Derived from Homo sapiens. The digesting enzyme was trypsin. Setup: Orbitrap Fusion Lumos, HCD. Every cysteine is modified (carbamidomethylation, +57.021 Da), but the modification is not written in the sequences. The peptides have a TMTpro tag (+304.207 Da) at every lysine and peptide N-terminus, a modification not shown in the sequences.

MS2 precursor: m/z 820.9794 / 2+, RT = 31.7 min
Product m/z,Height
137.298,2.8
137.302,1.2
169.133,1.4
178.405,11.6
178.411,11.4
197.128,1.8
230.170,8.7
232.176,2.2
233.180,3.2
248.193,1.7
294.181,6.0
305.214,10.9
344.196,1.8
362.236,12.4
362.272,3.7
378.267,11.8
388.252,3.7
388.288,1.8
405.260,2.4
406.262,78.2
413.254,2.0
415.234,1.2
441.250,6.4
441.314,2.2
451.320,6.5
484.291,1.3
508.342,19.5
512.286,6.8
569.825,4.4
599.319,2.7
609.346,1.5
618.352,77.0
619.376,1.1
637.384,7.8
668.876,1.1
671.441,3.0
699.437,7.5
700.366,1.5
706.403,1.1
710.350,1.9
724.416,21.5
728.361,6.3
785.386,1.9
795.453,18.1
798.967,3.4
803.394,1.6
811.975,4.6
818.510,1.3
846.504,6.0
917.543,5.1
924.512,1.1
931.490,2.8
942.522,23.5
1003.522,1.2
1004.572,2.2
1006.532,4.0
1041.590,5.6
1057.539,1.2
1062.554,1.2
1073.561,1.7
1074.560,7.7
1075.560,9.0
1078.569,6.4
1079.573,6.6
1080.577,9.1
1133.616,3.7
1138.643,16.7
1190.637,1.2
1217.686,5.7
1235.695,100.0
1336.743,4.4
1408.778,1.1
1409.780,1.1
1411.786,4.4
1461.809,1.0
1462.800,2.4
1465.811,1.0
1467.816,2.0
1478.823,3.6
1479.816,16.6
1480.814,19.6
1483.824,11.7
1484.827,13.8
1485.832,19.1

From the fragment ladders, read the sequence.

Precursor: m/z 820.9794; charge: 2+; neutral mass: 1639.944 Da.

The y ions, taken from the C-terminus, build up from water plus a proton (19.018):
y1 451.320: +432.302 = K(+304.21)
y2 508.342: +57.022 = G
y3 637.384: +129.042 = E
y4 724.416: +87.032 = S
y5 795.453: +71.037 = A
y6 942.522: +147.069 = F
y7 1041.590: +99.068 = V
y8 1138.643: +97.053 = P
y9 1235.695: +97.052 = P
Delta mass, final y ion to intact peptide (MH+): 405.26 = T with the terminal +304.21

b series, reading in from the N-terminus, initial value a proton (1.007):
b1 406.262: +405.255 = T with the terminal +304.21
b(n) 699.437: +293.175 = a mass that would fit H + R
b(n) 846.504: +147.067 = F
b(n) 917.543: +71.039 = A
b(n) 1004.572: +87.029 = S
b(n) 1133.616: +129.044 = E
b(n) 1190.637: +57.021 = G
Subtract the last b ion from the whole peptide (MH+, less water): 432.30 = K(+304.21)

For the matched peptide, TPPVFASEGK, the calculated mass is 1639.943 Da.

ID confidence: high
Peak annotations:
int PV-CO 169.133
int PV 197.128
int PPV 294.181
tag ion 305.214
int PVF 344.196
a1 378.267
b1 406.262
int PVFA 415.234
int PPVF 441.250
y1 451.320
y2 508.342
int PPVFA 512.286
y8++ 569.825
int PPVFAS 599.319
y9-H2O++ 609.346
y9++ 618.352
y3-H2O 619.376
y3 637.384
a4 671.441
b4 699.437
y4-H2O 706.403
y4 724.416
y5 795.453
p-H2O++ 811.975
a5 818.510
b5 846.504
b6 917.543
y6-H2O 924.512
y6 942.522
b7 1004.572
y7 1041.590
b8 1133.616
y8 1138.643
b9 1190.637
y9-H2O 1217.686
y9 1235.695